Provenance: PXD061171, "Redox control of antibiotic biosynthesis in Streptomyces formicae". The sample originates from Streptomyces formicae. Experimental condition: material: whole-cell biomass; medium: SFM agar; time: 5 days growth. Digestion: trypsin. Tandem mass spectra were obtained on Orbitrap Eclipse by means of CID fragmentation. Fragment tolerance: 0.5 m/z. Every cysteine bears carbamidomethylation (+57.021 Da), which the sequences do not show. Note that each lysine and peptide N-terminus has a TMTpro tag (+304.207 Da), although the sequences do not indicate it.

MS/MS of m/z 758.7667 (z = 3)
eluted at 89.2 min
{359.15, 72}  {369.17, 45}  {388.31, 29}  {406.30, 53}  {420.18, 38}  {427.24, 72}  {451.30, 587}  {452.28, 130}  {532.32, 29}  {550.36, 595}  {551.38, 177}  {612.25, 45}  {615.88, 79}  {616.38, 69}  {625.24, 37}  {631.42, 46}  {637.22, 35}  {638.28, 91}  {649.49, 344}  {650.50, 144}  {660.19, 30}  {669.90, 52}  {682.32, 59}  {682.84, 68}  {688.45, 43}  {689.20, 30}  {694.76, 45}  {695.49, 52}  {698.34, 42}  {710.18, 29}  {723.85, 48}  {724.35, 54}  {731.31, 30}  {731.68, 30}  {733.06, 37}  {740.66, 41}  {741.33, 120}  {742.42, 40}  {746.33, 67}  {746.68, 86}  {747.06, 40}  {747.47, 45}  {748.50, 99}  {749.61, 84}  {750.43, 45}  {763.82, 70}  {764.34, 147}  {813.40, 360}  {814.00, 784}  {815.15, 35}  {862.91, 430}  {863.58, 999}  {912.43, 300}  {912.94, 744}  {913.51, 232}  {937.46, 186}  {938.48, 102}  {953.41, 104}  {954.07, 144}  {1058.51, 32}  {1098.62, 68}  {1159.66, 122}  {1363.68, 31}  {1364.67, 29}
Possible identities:
- TPASFEPTLDYVVVK (0.99)
Modified residues: only the fixed ones
Monoisotopic mass: 2273.2804 Da
Precursor mass error: -0.9 ppm
Bond coverage: 7 of 14
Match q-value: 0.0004
Protein match: Carbamoyl phosphate synthase large chain (carB, A0A291Q485)
Protein positions: 349-363
Taxon: Streptomyces formicae
Precursor neutral mass: 2273.278 Da
Order taken from the database: P2-E6, P7-D10
Peak identities:
b1	406.30
y1	451.30
y1 13C	452.28
y2-H2O	532.32
y2	550.36
y2 13C	551.38
b9-H2O^2	615.88
y3-H2O	631.42
y3	649.49
y3 13C	650.50
b10^2	682.32
y4	748.50
b11^2	764.34
b12^2	813.40
b13^2	862.91
b14^2	912.94
b6	937.46
b6 13C	938.48
b10	1363.68
b10 13C	1364.67